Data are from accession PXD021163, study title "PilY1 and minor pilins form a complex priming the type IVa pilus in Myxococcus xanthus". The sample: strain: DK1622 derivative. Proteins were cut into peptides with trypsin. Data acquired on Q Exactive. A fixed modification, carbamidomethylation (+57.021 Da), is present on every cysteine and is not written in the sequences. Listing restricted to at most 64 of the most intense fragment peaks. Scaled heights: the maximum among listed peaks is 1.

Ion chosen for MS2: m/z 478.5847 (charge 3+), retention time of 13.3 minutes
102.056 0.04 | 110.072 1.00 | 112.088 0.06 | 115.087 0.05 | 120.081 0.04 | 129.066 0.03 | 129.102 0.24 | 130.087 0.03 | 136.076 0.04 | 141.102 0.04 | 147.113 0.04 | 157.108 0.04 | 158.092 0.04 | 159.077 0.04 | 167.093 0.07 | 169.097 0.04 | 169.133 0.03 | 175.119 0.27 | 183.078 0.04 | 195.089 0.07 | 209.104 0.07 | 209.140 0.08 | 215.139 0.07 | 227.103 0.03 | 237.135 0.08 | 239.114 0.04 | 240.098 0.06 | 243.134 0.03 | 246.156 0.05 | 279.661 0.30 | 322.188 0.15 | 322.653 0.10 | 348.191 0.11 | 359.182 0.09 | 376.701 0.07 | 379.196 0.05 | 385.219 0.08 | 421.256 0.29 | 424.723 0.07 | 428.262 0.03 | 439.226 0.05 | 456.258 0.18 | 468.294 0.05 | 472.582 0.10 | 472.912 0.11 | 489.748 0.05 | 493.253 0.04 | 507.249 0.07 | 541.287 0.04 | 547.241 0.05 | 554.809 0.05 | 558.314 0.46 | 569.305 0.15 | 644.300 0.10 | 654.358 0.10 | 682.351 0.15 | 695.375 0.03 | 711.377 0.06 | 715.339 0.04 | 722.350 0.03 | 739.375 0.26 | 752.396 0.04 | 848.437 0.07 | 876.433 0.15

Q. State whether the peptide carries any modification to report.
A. Nope.

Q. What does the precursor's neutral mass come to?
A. It is 1432.732 Da, since (m/z − 1.00728) × 3 gives that value.

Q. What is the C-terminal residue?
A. Arginine [R].

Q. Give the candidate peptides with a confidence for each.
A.
  RVEAPEGHHVFR: 0.99

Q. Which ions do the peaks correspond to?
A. 102.056 (E immonium) | 110.072 (H immonium) | 112.088 (R-NH3 immonium) | 120.081 (F immonium) | 141.102 (int AP-CO) | 157.108 (y1-H2O) | 158.092 (y1-NH3) | 167.093 (int GH-CO) | 169.097 (int AP) | 175.119 (y1) | 195.089 (int GH) | 209.140 (int HV-CO) | 227.103 (int PE) | 237.135 (int HV) | 279.661 (y4++) | 322.188 (y2) | 348.191 (y5++) | 376.701 (y6++) | 385.219 (b3) | 421.256 (y3) | 428.262 (a4) | 439.226 (b4-NH3) | 456.258 (b4) | 472.582 (prec-H2O+++) | 472.912 (prec-NH3+++) | 489.748 (y8++) | 507.249 (b9++) | 541.287 (y4-NH3) | 558.314 (y4) | 654.358 (a6) | 682.351 (b6) | 695.375 (y5) | 711.377 (a7) | 722.350 (b7-NH3) | 739.375 (b7) | 752.396 (y6) | 848.437 (a8) | 876.433 (b8)

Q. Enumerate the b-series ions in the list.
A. b3, b4, b6, b7, b8 and b9.

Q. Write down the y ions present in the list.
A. y1, y2, y3, y4, y5, y6 and y8.

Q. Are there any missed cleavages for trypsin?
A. The count is 1, after R1.

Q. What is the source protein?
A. Polyketide/non-ribosomal peptide synthetase (MXAN_2798, Q1D8K8), residues 1351 to 1362.